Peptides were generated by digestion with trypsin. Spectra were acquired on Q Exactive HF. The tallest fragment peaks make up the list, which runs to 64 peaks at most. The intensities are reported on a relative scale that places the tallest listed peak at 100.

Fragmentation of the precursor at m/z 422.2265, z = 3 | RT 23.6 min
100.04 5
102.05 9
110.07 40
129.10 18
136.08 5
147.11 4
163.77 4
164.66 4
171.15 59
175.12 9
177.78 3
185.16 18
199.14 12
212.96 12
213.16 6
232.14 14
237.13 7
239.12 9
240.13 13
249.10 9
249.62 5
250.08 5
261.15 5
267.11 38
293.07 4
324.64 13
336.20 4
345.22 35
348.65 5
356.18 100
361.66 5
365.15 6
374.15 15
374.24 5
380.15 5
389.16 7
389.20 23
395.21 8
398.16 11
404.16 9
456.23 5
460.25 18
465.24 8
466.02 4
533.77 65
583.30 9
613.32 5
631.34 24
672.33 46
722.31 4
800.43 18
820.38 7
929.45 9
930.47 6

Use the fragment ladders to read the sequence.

Neutral precursor mass: 1263.658 Da, from m/z 422.2265 at charge 3+.

y-ion ladder, read starting at the C-terminus, from H2O plus a proton (19.018):
y1 175.12: +156.10 = R
y2 232.14: +57.02 = G
y3 345.22: +113.08 = L/I
y4 460.25: +115.03 = D
y6 672.33: +212.08 = a mass that would fit D + P
y7 800.43: +128.10 = K
Difference between MH+ and the last y ion: 464.23 = an unresolved gap

b series, read from the N-terminus, beginning at a proton (1.007):
b2 199.14: +198.13 = maybe V + V
b3 336.20: +137.06 = H

The complement of y 800.43 lies 129.04 from b 336.20: E

That gives [198.13]HEK[212.08]DLGR; these steps do not settle the rest. Leu and Ile weigh the same, so both are written L.

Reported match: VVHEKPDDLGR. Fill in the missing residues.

- VV: calculated 198.137, observed 198.13
- PD: calculated 212.080, observed 212.08
The peptide's calculated mass is 1263.657 Da.

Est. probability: 99%
Ion assignments: Imm-E = 102.05 | Imm-H = 110.07 | a2+ = 171.15 | y1+ = 175.12 | b2+ = 199.14 | y2+ = 232.14 | internal VH = 237.13 | internal HE-CO = 239.12 | internal HE-H2O = 249.10 | internal HE = 267.11 | b3+ = 336.20 | y3+ = 345.22 | y9+++ = 356.18 | y10+++ = 389.20 | y8-H2O++ = 456.23 | y4+ = 460.25 | y9++ = 533.77 | y10++ = 583.30 | y6+ = 672.33 | y7+ = 800.43